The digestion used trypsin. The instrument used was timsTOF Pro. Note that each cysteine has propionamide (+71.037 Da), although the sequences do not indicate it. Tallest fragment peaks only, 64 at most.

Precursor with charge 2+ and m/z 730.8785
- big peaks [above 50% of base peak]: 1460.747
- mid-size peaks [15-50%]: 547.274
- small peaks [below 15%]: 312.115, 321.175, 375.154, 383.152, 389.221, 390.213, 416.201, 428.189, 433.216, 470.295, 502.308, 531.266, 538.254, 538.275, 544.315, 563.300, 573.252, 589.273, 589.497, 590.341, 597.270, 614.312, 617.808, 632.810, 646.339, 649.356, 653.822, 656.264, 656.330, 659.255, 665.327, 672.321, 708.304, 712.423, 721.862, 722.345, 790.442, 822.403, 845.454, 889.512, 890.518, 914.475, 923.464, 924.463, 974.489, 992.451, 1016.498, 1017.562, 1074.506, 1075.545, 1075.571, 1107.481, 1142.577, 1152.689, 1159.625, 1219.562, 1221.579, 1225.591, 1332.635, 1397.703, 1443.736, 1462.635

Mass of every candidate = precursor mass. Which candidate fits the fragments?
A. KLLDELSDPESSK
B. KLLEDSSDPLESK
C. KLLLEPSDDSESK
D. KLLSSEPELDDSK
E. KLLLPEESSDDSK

Best fit: A

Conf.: 0.99
Explained peaks: 321.175 is y3; 470.295 is b4; 547.274 is y5; 614.312 is b11++; 712.423 is b6; 721.862 is parent-H2O++; 914.475 is b8; 1219.562 is y11; 1332.635 is y12; 1460.747 is parent